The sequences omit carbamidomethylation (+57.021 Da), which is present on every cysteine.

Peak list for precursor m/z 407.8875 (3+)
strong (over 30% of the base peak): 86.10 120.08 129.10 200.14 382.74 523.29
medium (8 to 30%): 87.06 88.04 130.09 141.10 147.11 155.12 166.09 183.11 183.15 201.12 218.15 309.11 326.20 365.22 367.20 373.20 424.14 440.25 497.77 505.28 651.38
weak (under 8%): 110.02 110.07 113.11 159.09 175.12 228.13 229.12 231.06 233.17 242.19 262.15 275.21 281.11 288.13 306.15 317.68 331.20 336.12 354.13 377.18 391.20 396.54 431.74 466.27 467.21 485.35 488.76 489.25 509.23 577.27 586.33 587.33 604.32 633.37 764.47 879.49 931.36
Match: NLDN(deam)LKGTFAK
ID confidence: high
Molecular formula: C54H88N14O18
Calculated mass: 1220.6401 Da
Precursor mass error: +0.5 ppm
Bonds covered: 9 of 10
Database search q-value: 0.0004
Order not fixed by the main ion series: N1-L2
Ion assignments:
147.11	y1
218.15	y2
365.22	y3
183.11	y3++
466.27	y4
523.29	y5
262.15	y5++
651.38	y6
326.20	y6++
764.47	y7
382.74	y7++
879.49	y8
440.25	y8++
497.77	y9++
228.13	b2
129.10	y1-H2O
130.09	y1-NH3
201.12	y2-NH3
505.28	y5-H2O
633.37	y6-H2O
317.68	y6-NH3++
431.74	y8-NH3++
488.76	y9-H2O++
489.25	y9-NH3++
87.06	a1
200.14	a2
229.12	int. LD
231.06	int. DN(deam)
242.19	int. LK
288.13	int. GTF-H2O
306.15	int. GTF
377.18	int. GTFA
86.10	immonium L/I
88.04	immonium D
120.08	immonium F

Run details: Sample origin: Ursus arctos arctos. Experimental condition: material: blood plasma (EDTA); extract: 50K MWCO filter permeate. Proteins were cut into peptides with trypsin. Acquisition: HCD on Q Exactive HF.